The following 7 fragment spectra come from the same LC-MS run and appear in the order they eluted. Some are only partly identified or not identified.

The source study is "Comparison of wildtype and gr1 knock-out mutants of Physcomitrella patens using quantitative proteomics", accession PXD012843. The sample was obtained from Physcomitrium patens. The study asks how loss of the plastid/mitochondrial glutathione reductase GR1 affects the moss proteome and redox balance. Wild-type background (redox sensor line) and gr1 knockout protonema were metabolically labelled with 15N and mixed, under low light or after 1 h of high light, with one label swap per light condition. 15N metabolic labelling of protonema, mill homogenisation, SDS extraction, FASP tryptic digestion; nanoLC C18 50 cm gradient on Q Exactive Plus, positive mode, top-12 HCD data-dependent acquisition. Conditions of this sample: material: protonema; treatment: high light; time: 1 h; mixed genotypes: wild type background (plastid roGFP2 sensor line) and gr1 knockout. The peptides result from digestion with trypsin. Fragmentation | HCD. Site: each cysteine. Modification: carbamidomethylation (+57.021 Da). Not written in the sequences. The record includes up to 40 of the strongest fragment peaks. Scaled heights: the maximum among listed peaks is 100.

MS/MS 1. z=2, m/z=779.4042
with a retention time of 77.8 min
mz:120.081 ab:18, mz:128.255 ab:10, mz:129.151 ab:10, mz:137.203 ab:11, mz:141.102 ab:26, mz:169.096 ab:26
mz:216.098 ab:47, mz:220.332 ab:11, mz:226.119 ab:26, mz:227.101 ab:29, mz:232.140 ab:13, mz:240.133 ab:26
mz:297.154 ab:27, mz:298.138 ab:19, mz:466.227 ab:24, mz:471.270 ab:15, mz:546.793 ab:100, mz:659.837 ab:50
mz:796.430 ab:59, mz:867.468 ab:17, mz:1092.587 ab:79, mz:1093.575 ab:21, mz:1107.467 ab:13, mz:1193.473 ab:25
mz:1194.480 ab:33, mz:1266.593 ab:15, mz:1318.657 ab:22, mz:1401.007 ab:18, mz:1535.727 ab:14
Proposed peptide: APAPEPQAPVEQRPA (prob. 90%)
Elemental formula: C68H108N20O22 | Share of listed intensity explained: 68% | Bond coverage: 6 of 14 | Protein match: Uncharacterized protein (LOC112295435, A0A7I4BIY4) | Cleavage: one end was not made by the enzyme
Interpreted peaks:
141.102: a2
169.096: b2
226.119: int(PQ)
227.101: int(PE)
240.133: b3
297.154: int(PQA)
298.138: int(APE)
466.227: b5
471.270: y4
546.793: y10++
659.837: y12++
796.430: y7
867.468: y8
1092.587: y10
1318.657: y12

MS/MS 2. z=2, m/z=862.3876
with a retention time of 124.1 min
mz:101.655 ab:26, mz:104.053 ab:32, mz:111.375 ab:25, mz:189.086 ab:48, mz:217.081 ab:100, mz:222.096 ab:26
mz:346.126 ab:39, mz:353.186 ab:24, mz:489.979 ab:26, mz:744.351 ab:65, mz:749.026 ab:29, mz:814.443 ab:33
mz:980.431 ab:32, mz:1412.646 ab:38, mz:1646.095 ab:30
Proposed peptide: SEELERPNLGGNDMY (prob. 60%)
Interpreted peaks:
104.053: imm. M
189.086: a2
217.081: b2
346.126: b3
744.351: b6
980.431: y9

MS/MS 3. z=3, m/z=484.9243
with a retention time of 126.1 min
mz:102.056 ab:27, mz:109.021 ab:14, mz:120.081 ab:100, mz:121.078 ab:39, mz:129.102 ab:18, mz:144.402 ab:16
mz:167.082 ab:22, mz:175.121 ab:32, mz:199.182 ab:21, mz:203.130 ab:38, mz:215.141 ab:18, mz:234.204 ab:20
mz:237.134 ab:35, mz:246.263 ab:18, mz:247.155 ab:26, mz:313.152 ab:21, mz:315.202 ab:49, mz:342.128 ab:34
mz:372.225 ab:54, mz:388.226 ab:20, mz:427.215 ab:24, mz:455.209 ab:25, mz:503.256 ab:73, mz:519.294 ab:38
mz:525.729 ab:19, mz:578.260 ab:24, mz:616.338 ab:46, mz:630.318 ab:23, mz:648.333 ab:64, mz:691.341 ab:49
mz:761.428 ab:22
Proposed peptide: VHPEDIIEFGPAK selected as M+1 (prob. 99%)
Elemental formula: C67H102N16O20 | Share of listed intensity explained: 52% | Bond coverage: 7 of 12 | Protein match: Zeaxanthin epoxidase, chloroplastic (LOC112289573, A0A2K1JQJ3)
Interpreted peaks:
102.056: imm. E
120.081: imm. F
129.102: y1-H2O
237.134: b2
315.202: y3
342.128: int(PED)
372.225: y4
519.294: y5
578.260: b5
630.318: y6-H2O
648.333: y6
691.341: b6
761.428: y7

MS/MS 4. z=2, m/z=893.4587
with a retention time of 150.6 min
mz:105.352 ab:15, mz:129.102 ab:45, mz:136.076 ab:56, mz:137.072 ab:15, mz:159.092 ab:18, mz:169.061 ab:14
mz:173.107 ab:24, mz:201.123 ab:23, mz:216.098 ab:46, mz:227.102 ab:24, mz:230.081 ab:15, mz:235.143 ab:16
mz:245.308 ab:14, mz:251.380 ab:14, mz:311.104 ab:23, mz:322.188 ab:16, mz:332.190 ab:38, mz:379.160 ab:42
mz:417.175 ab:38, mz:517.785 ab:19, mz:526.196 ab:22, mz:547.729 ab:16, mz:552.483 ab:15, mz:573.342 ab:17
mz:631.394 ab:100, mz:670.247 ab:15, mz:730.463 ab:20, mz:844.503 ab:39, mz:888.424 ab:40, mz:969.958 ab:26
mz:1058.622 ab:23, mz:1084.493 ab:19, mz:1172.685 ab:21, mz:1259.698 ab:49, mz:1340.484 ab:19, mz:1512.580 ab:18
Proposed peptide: TNYM[+15.9949]SGGTINVPIVFR selected as M+1 (prob. 99%)
Elemental formula: C79H125N21O24S | Share of listed intensity explained: 49% | Bond coverage: 10 of 15
Interpreted peaks:
136.076: imm. Y
216.098: b2
311.104: int(YM[+15.9949])
322.188: y2
379.160: b3
526.196: b4
631.394: y5
670.247: b6
730.463: y6
844.503: y7
1058.622: y9
1172.685: y11
1259.698: y12

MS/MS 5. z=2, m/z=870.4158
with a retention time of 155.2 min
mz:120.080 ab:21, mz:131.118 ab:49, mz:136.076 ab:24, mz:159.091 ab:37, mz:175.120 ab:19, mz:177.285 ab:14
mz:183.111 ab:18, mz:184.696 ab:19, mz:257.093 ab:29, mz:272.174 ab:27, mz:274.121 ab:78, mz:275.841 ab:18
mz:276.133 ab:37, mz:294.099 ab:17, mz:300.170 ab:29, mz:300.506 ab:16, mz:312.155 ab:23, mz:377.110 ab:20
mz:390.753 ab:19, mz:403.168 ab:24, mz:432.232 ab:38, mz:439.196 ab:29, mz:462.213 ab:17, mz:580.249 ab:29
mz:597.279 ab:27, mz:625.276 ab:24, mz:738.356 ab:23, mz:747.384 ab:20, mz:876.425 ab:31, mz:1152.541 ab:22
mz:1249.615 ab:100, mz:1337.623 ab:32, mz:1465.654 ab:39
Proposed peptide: LCESPYLESIDWAR selected as M+1 (prob. 99%)
Elemental formula: C77H115N19O25S | Share of listed intensity explained: 38% | Bond coverage: 7 of 13 | Protein match: 6-phosphogluconolactonase (LOC112292866, A0A2K1L4M1)
Interpreted peaks:
136.076: imm. Y
159.091: imm. W
175.120: y1
274.121: b2
403.168: b3
432.232: y3
747.384: y6
876.425: y7
1249.615: y10

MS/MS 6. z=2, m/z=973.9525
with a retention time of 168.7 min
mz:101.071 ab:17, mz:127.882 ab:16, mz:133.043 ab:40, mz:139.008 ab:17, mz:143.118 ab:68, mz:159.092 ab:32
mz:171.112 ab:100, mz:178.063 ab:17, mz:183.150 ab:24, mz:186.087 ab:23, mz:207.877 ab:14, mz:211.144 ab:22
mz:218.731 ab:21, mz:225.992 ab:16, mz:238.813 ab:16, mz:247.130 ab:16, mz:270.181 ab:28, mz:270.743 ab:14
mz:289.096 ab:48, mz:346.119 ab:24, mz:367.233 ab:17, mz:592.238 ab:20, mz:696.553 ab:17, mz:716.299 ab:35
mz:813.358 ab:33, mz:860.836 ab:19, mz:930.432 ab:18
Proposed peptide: GLVPLTGSNNESWCQGLD (prob. 85%)
Elemental formula: C82H127N23O30S | Share of listed intensity explained: 50% | Bond coverage: 5 of 17 | Cleavage: one end was not made by the enzyme
Interpreted peaks:
101.071: imm. Q
133.043: imm. C(cam)
143.118: a2
159.092: imm. W
171.112: b2
247.130: y2
270.181: b3
346.119: int(CQG)
367.233: b4
592.238: y5

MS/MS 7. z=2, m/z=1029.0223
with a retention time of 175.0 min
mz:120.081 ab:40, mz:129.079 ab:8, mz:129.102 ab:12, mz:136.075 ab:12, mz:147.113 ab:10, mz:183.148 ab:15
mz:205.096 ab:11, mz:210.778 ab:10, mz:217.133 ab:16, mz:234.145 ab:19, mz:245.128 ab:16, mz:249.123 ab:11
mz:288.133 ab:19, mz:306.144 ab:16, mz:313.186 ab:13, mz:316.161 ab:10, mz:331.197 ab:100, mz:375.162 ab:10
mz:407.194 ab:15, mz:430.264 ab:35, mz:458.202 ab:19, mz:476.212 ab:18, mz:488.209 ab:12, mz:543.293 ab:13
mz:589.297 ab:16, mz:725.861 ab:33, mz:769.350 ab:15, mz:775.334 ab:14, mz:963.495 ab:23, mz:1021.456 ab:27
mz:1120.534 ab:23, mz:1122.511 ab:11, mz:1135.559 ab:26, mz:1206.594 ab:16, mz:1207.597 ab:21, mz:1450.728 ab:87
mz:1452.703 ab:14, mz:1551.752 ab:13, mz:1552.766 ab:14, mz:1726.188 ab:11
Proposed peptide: ISTGFTPFAGN[+0.9840]GFTLDVPSK (prob. 85%)
Elemental formula: C95H141N21O30 | Share of listed intensity explained: 69% | Bond coverage: 8 of 19 | Protein match: 23 kDa subunit of oxygen evolving system of photosystem II (LOC112284805, A9SG93)
Interpreted peaks:
120.081: imm. F
129.102: y1-H2O
147.113: y1
205.096: int(GF)
217.133: int(PF-CO)
234.145: y2
245.128: int(PF)
249.123: int(FT)
288.133: int(TGF-H2O)
306.144: int(TGF)
313.186: y3-H2O
331.197: y3
407.194: int(TGFT)
430.264: y4
488.209: int(PFAGN[+0.9840])
589.297: b6-H2O
725.861: y14++
1135.559: y11
1206.594: y12
1207.597: y12 isotope
1450.728: y14
1551.752: y15
1552.766: y15 isotope